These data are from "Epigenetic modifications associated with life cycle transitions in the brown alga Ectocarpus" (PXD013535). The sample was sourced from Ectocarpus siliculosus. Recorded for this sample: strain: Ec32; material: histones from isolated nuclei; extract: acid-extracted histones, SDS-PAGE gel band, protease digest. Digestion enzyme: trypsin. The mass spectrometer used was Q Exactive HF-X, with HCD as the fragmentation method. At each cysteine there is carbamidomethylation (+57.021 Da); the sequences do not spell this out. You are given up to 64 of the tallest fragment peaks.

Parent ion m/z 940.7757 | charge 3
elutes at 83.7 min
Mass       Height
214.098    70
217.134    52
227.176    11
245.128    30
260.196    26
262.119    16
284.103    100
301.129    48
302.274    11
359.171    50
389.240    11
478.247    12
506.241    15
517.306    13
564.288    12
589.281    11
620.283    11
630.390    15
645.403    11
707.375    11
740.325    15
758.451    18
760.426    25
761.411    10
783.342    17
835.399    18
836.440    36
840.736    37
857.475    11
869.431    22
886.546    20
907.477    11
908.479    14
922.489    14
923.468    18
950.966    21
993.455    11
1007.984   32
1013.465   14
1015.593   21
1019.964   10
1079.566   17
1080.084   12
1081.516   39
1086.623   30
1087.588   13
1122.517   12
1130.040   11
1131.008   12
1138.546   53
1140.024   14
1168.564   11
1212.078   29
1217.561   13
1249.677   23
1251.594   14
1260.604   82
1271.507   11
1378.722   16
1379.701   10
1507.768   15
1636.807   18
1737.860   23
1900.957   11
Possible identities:
1. WNPFNFNYTEEEYAEKQLQEIK 0.99
Chemical formula: C130H182N30O41 | Error: -0.9 ppm | Matched intensity: 64% | Bonds covered: 19 of 21 | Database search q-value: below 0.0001
Peak identities:
  284.103 b2-NH3
  1260.604 y20^2
  1138.546 y18^2
  217.134 internal-PF-CO
  359.171 internal-NPF
  301.129 b2
  1081.516 y17^2
  840.736 y20^3
  1007.984 y16^2
  245.128 internal-PF
  1086.623 y9
  1212.078 y19^2
  260.196 y2
  1249.677 y10
  1737.860 y14
  869.431 y14^2
  1015.593 y8
  950.966 y15^2
  886.546 y7
  1636.807 y13
  758.451 y6
  262.119 internal-FN
  1378.722 y11
  630.390 y5
  1507.768 y12
  506.241 internal-PFNF
  1251.594 y20-H2O^2
  517.306 y4
  620.283 internal-PFNFN
  389.240 y3
  1130.040 y18-NH3^2